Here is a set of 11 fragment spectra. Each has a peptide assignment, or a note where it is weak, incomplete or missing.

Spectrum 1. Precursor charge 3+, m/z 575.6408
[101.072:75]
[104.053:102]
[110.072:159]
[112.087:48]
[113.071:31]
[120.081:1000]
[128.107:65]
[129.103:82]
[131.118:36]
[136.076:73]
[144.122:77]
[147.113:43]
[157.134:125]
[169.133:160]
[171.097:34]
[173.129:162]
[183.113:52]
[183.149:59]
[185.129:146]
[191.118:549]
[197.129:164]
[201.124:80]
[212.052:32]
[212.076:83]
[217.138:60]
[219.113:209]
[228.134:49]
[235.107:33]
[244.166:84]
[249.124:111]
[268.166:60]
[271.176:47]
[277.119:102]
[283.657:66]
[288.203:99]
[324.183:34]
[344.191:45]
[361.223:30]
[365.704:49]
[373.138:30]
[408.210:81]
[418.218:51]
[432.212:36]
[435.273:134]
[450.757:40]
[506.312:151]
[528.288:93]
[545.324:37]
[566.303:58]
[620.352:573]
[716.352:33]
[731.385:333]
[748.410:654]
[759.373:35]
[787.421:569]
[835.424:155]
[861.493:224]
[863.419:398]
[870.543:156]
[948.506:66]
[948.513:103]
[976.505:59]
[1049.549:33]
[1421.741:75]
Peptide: RKQDFGMIQNAFIR selected as M+1 (confident)
Modified residues: none; Formula: C76H122N24O20S; Theoretical neutral mass: 1722.8988 Da; Neutral mass: 1723.901 Da (M+1 peak)
Peak identities: 101.072 is immonium Q, 104.053 is immonium M, 112.087 is immonium R-NH3, 120.081 is immonium F, 191.118 is int AF-CO, 219.113 is int AF, 271.176 is y2-NH3, 288.203 is y2, 432.212 is b7(2+), 435.273 is y3, 506.312 is y4, 528.288 is b4, 620.352 is y5, 731.385 is y6-NH3, 748.410 is y6, 835.424 is a7, 861.493 is y7, 863.419 is b7, 948.506 is a8, 976.505 is b8, 1049.549 is y9

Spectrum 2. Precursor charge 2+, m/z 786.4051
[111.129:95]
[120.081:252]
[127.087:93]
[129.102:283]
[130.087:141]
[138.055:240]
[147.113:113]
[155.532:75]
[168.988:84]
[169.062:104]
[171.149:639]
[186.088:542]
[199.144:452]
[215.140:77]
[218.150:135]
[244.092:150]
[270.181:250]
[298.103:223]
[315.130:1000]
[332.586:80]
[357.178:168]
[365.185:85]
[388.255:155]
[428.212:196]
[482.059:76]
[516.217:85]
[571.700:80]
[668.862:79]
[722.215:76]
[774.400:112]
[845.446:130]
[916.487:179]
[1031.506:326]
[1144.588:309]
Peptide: ANEILDAANNTGAAVK (confident)
Modified residues: none; Formula: C65H110N20O25; Theoretical neutral mass: 1570.7951 Da; Neutral mass: 1570.796 Da; Termini: one end was not made by the enzyme
Peak identities: 129.102 is y1-H2O, 130.087 is y1-NH3, 147.113 is y1, 169.062 is b2-NH3, 186.088 is b2, 244.092 is int NE, 298.103 is b3-NH3, 315.130 is b3, 357.178 is int NEI, 388.255 is y4, 428.212 is b4, 774.400 is y8, 845.446 is y9, 916.487 is y10, 1031.506 is y11, 1144.588 is y12

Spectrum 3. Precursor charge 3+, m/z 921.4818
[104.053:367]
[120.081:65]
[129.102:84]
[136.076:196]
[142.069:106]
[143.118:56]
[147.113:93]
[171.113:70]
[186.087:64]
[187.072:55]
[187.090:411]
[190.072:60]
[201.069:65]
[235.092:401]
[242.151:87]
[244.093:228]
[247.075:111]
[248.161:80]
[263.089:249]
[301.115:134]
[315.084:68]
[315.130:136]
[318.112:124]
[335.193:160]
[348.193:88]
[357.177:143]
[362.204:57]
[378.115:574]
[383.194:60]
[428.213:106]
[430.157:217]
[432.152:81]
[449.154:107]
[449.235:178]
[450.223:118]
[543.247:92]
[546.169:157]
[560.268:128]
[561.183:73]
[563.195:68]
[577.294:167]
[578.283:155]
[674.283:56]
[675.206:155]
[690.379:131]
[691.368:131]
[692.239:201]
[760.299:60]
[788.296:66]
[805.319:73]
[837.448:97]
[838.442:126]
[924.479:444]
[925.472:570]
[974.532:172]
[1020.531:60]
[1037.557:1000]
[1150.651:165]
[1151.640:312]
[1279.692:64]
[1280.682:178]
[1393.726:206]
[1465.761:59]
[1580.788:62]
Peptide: unassigned
Neutral mass: 2761.424 Da

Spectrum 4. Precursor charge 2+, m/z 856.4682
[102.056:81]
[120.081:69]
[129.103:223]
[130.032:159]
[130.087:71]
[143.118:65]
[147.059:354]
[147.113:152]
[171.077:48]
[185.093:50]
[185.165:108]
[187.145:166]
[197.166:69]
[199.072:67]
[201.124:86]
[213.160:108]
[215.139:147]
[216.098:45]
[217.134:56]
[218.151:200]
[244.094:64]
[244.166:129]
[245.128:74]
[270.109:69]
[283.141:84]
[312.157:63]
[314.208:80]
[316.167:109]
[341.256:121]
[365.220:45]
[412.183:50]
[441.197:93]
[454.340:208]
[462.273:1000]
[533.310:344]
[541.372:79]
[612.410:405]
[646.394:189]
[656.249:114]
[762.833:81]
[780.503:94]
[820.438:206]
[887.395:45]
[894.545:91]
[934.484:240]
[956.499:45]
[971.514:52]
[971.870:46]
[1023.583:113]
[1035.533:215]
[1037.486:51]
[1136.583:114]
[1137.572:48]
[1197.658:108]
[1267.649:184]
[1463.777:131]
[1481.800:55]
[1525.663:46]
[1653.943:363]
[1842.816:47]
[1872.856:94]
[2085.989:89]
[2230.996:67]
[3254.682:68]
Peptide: KVIISAPANEEDITIV (fairly confident)
Modified residues: none; Formula: C76H130N18O26; Theoretical neutral mass: 1710.9404 Da; Neutral mass: 1710.922 Da; Termini: one end was not made by the enzyme
Peak identities: 102.056 is immonium E, 213.160 is y2-H2O, 314.208 is y3-H2O, 341.256 is b3, 454.340 is b4, 541.372 is b5, 612.410 is b6, 780.503 is b8, 894.545 is b9, 1023.583 is b10, 1267.649 is b12, 1463.777 is b14-H2O, 1481.800 is b14

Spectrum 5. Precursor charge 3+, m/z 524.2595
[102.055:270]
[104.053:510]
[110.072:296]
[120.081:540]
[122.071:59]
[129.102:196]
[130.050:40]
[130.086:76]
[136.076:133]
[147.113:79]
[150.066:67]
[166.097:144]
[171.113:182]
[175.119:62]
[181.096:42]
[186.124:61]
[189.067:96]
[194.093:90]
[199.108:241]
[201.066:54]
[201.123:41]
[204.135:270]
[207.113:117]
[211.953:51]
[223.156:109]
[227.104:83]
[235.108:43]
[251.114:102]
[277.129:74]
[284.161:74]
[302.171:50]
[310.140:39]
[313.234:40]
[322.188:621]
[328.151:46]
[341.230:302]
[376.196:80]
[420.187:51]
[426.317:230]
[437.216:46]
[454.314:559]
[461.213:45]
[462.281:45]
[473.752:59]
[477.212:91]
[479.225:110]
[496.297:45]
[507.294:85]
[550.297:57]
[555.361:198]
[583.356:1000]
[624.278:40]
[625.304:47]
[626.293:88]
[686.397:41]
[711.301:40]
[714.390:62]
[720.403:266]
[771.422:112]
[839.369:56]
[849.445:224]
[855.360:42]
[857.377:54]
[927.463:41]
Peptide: RLAIEMGSSFGW[Dioxidation]GK (fairly confident)
Modified residues: dioxidation on W12; Formula: C69H107N19O21S; Theoretical neutral mass: 1569.7610 Da; Neutral mass: 1569.757 Da
Peak identities: 102.055 is immonium E, 104.053 is immonium M, 120.081 is immonium F, 129.102 is y1-H2O, 130.086 is y1-NH3, 147.113 is y1, 186.124 is y2-H2O, 189.067 is int MG, 204.135 is y2, 207.113 is int SF-CO, 235.108 is int SF, 313.234 is a3, 341.230 is b3, 420.187 is y8-H2O(2+), 426.317 is a4, 454.314 is b4, 461.213 is y4-H2O, 479.225 is y4, 555.361 is a5, 583.356 is b5, 626.293 is y5, 714.390 is b6, 771.422 is b7, 839.369 is y8-H2O, 857.377 is y8

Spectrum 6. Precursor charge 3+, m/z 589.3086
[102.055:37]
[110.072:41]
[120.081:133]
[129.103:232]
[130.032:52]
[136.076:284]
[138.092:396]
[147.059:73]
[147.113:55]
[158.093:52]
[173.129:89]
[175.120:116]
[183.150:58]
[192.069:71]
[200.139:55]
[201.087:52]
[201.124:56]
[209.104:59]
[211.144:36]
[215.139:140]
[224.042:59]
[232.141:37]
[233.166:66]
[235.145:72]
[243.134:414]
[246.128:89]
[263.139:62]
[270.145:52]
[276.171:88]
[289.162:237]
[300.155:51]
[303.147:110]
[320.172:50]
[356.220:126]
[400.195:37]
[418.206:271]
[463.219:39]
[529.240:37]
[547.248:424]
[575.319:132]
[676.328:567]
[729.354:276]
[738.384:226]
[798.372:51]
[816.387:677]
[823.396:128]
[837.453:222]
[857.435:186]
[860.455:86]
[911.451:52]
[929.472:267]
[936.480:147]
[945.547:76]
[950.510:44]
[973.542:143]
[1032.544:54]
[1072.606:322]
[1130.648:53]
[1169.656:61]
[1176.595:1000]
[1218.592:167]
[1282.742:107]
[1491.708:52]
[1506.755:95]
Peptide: unknown
Neutral mass: 1764.904 Da

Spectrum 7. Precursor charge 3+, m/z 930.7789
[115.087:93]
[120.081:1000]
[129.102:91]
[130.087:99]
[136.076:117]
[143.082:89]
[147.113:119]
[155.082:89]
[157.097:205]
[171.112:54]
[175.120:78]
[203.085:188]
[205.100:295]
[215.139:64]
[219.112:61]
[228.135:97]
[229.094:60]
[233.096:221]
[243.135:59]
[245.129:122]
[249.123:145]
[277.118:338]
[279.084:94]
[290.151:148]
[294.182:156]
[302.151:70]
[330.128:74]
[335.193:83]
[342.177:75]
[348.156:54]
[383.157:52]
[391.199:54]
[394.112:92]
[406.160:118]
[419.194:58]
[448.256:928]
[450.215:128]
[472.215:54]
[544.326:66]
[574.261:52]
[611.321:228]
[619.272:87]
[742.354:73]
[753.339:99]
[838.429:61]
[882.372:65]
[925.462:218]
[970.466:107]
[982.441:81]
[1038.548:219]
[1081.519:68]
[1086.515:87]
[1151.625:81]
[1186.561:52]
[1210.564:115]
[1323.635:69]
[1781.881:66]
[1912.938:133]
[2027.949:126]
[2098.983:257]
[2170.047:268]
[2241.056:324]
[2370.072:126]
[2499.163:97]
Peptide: AAFEEAAADMGGRAEVEIEVMYPGFK selected as M+2 (fairly confident)
Modified residues: none; Formula: C123H186N30O40S2; Theoretical neutral mass: 2787.2884 Da; Neutral mass: 2789.315 Da (M+2 peak)
Peak identities: 115.087 is a2, 120.081 is immonium F, 129.102 is y1-H2O, 130.087 is y1-NH3, 136.076 is immonium Y, 143.082 is b2, 147.113 is y1, 155.082 is int PG, 215.139 is int EI-CO, 219.112 is int AF, 243.135 is int EI, 249.123 is int FE-CO, 277.118 is int FE, 290.151 is b3, 294.182 is y2, 302.151 is int PGF, 330.128 is int EEA, 348.156 is int AFE, 391.199 is a4, 406.160 is int FEE, 419.194 is b4, 448.256 is y4, 611.321 is y5, 619.272 is b6, 742.354 is y6, 970.466 is y8, 1210.564 is b23-H2O(2+), 1323.635 is y24(2+), 1781.881 is y16, 1912.938 is y17, 2027.949 is y18, 2098.983 is y19, 2170.047 is y20, 2241.056 is y21, 2370.072 is y22, 2499.163 is y23

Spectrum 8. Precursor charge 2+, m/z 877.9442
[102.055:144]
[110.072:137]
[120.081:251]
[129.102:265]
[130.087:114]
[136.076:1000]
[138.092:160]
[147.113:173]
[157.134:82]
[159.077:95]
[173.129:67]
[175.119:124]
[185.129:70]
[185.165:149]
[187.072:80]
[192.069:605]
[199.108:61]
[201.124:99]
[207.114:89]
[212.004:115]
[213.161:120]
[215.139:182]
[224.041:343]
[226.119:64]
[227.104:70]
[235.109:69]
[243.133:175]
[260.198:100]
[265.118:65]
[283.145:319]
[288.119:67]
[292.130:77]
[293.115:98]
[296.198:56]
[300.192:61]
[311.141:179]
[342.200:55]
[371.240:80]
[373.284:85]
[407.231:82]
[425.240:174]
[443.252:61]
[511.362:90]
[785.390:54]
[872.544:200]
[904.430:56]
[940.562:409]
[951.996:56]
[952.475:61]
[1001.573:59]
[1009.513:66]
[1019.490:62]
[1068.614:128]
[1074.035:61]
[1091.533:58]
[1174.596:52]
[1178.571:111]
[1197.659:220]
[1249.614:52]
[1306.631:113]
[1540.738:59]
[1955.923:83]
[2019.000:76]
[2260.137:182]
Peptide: IVSFGASSGDNLSFPVR selected as M+2 (fairly confident)
Modified residues: none; Formula: C78H121N21O25; Theoretical neutral mass: 1751.8842 Da; Neutral mass: 1753.874 Da (M+2 peak)
Peak identities: 120.081 is immonium F, 175.119 is y1, 185.165 is a2, 213.161 is b2, 300.192 is b3, 371.240 is y3, 1091.533 is y10, 1178.571 is y11, 1249.614 is y12, 1306.631 is y13, 1540.738 is y15

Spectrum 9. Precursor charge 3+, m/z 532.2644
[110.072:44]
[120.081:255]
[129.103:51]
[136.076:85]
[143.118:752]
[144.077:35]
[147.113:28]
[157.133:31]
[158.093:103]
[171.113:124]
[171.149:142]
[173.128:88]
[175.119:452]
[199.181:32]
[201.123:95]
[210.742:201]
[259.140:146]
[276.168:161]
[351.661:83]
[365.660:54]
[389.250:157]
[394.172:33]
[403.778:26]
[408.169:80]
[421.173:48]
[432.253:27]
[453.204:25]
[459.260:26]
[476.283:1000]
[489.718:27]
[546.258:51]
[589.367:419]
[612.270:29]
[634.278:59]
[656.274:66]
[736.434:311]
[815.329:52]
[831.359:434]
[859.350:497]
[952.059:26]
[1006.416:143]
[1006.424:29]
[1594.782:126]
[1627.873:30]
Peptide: GLIGYSTEFLSLTR and a calcium ion in place of two protons (+37.947 Da), position not fixed by the fragments (fairly confident)
Neutral mass: 1593.771 Da
Peak identities: 120.081 is immonium F, 136.076 is immonium Y, 143.118 is a2, 158.093 is y1-NH3, 171.113 is b2, 173.128 is int LS-CO, 175.119 is y1, 201.123 is int LS, 259.140 is y2-NH3, 276.168 is y2, 389.250 is y3, 459.260 is y4-NH3, 476.283 is y4, 546.258 is y9(2+), 589.367 is y5, 736.434 is y6, 831.359 is a8, 859.350 is b8, 1006.416 is b9, 1594.782 is parent

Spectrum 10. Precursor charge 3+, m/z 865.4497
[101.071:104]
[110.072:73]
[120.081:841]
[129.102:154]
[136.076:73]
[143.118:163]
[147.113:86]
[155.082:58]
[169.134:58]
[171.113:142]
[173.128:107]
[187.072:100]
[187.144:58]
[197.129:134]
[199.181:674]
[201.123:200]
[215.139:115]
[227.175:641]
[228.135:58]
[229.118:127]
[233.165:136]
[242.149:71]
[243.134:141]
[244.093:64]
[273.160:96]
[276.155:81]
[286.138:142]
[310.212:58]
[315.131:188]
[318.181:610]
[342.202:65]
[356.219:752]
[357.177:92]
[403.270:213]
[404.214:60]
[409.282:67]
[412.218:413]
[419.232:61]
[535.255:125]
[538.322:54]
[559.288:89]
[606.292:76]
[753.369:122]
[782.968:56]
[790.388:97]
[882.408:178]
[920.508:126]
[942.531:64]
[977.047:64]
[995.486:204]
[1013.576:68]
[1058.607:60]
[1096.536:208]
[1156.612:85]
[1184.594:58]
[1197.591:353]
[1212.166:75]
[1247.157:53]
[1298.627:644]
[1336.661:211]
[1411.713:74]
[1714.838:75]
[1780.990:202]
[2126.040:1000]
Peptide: LIEIPGFSC[+71.0371]VKPEGAFYLFPN[-17.0265]AK (doubtful)
Neutral mass: 2593.327 Da
Peak identities: 120.081 is immonium F, 129.102 is y1-H2O, 136.076 is immonium Y, 147.113 is y1, 155.082 is int PG, 187.072 is int EG, 199.181 is a2, 201.123 is y2-NH3, 215.139 is int IE-CO, 227.175 is b2, 243.134 is int IE, 356.219 is b3, 412.218 is y4, 559.288 is y5, 1184.594 is y21(2+), 1336.661 is y12, 2126.040 is y19

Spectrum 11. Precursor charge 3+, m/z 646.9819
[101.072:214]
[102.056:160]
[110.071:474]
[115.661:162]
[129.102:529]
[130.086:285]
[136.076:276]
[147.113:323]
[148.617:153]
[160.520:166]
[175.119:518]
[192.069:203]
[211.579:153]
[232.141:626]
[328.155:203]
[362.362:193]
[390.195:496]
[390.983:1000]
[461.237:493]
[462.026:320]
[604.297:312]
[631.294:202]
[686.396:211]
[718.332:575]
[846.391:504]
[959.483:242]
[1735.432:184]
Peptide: AHHYQTELIQNE[Methyl]AGGEK (tentative)
Neutral mass: 1937.924 Da
Peak identities: 101.072 is immonium Q, 102.056 is immonium E, 110.071 is immonium H, 129.102 is y1-H2O, 130.086 is y1-NH3, 136.076 is immonium Y, 147.113 is y1, 328.155 is b3-H2O, 390.195 is y4, 461.237 is y5, 604.297 is y6, 846.391 is y8, 959.483 is y9

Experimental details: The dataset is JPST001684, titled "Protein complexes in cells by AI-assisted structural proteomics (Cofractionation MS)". The analysed material came from Bacillus subtilis subsp. subtilis str. 168. Digestion was done with trypsin. Data acquired on Q Exactive.